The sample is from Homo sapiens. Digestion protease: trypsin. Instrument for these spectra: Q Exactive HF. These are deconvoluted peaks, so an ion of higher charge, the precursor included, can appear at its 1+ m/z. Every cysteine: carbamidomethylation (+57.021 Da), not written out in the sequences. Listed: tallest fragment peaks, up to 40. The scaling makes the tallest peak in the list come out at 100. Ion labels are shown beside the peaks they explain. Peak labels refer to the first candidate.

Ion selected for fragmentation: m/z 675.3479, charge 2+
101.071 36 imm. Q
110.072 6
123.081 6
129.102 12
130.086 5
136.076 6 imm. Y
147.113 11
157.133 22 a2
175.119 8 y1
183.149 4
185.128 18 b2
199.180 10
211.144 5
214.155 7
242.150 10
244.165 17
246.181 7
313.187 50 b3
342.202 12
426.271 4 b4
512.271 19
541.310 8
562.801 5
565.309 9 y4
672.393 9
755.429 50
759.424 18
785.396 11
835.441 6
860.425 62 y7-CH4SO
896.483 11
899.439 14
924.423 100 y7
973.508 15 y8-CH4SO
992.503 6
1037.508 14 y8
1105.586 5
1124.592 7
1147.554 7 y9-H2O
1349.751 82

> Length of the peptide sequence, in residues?
11 residues long.

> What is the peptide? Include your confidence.
ALQLPM(+15.99)DYVQR [very strong]

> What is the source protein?
Phenylalanine--tRNA ligase alpha subunit (FARSA, Q9Y285), residues 285 to 295.

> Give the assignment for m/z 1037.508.
The signal at m/z 1037.508 is annotated y8: the last 8 residues (LPMDYVQR), charge 1+.

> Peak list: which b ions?
b2, b3 and b4.

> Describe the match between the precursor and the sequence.
Taking 675.3477 as the calculated m/z, the error equals +0.2 ppm.